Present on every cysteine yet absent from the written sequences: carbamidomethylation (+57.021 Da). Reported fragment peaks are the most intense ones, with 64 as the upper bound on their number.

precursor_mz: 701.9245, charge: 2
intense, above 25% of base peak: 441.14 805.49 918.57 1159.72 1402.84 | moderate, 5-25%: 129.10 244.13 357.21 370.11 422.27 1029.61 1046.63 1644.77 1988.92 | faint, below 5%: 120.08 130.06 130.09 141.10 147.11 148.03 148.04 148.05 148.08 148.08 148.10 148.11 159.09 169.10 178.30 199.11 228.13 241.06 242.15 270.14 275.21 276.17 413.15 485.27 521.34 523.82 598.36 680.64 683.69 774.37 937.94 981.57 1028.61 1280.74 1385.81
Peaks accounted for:
  147.11 y1 +K
  275.21 y2 +K
  422.27 y3 +F
  521.34 y4 +V
  805.49 y7 +GNI
  918.57 y8 +L
  1046.63 y9 +Q
  523.82 y9 2+
  1159.72 y10 +L
  244.13 b3 +SGV
  357.21 b4 +L
  485.27 b5 +Q
  598.36 b6 +L
  981.57 b10
  129.10 y1-H2O
  130.09 y1-NH3
  1029.61 y9-NH3
  1402.84 precursor
  228.13 int(NI)
  242.15 int(LQ)
  276.17 int(FK)
  120.08 Imm-F
Matches:
1. SGVLQLGNIVFKK (99%)
Modifications: none | Theoretical neutral mass: 1401.8344 Da | Precursor mass error: +0.0 ppm | Share of listed intensity explained: 72% | Organism: Homo sapiens | Termini: one end was not made by the enzyme | Order not shown by the fragments: S1-V3, G7-I9

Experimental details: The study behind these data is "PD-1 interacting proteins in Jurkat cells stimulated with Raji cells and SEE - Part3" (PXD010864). The biological source of the sample is Homo sapiens. Conditions of this sample: strain: Jurkat T cells with Raji B cells; material: cell lysate; extract: Strep-Tactin affinity purification of PD-1 complexes. The peptides come from proteins digested with trypsin. What were the spectra measured on? Orbitrap Fusion Lumos. These are deconvoluted peaks, so an ion of higher charge, the precursor included, can appear at its 1+ m/z.